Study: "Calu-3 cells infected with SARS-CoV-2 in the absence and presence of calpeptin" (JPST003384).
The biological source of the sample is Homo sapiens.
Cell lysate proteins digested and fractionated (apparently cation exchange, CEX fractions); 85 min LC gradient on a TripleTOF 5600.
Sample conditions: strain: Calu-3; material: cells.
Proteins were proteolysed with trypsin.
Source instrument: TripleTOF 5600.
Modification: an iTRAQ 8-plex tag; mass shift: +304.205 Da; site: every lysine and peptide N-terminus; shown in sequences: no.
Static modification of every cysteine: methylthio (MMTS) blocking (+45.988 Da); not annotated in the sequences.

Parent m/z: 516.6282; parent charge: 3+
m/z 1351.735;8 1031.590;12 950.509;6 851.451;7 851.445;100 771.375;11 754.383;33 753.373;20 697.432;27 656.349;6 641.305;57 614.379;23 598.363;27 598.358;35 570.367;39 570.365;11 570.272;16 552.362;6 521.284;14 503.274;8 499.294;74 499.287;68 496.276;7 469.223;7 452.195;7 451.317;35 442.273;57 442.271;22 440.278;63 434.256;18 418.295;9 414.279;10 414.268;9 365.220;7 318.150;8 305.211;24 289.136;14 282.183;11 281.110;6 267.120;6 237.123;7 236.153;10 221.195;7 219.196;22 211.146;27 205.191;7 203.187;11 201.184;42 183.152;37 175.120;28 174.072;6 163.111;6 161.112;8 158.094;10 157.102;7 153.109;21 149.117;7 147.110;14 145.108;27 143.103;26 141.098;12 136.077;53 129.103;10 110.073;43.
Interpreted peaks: 175.12 is y1, 469.22 is y3, 570.27 is y4, 641.31 is y5, 754.38 is y6, 851.45 is y7, 950.51 is y8, 442.27 is b1, 499.29 is b2, 598.36 is b3, 697.43 is b4, 158.09 is y1-NH3, 289.14 is y2-NH3, 452.20 is y3-NH3, 414.28 is a1, 570.37 is a3, 183.15 is int. PL-CO, 211.15 is int. PL, 282.18 is int. PLA, 110.07 is imm. H, 136.08 is imm. Y, 305.21 is intact tag
Candidate peptides: {"HGVVPLATYMR": "firm, 99%"}
Modified residues: only the fixed ones
Chemical formula: C63[13C]7H114N19[15N]O17S
Monoisotopic mass: 1546.8597 Da
Mass error: +2.0 ppm
Protein match: Large ribosomal subunit protein eL21 (RPL21, P46778)